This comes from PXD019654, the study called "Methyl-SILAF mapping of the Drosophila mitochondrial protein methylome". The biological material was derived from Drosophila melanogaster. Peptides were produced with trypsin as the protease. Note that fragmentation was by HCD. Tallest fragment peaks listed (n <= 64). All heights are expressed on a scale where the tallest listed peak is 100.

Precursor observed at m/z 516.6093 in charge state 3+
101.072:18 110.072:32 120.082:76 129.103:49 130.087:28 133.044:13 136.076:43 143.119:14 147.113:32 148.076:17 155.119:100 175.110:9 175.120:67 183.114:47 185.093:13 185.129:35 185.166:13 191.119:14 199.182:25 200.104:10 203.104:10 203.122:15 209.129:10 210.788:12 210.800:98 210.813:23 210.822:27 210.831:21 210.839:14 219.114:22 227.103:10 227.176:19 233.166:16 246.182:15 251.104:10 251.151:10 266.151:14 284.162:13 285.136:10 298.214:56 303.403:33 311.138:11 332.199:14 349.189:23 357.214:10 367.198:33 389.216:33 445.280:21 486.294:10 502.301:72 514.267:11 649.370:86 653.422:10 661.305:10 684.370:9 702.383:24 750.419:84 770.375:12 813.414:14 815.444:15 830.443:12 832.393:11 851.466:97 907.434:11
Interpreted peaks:
* 147.113 = y1
* 246.182 = y2
* 702.383 = y6
* 830.443 = y7
* 219.114 = b2
* 332.199 = b3
* 445.280 = b4
* 129.103 = y1-H2O
* 130.087 = y1-NH3
* 357.214 = y3-NH3
* 684.370 = y6-H2O
* 813.414 = y7-NH3
* 191.119 = a2
* 101.072 = Q immonium
* 120.082 = F immonium
Leading candidate: FALIDSAQEQAQVK - confident, 99%
PTMs: none
Calculated monoisotopic mass: 1546.7991 Da
Share of listed intensity explained: 21%
Backbone bonds with an ion: 7 of 13
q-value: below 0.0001
Stretches of unproven order: F1-A2, D5-A7, E9-Q12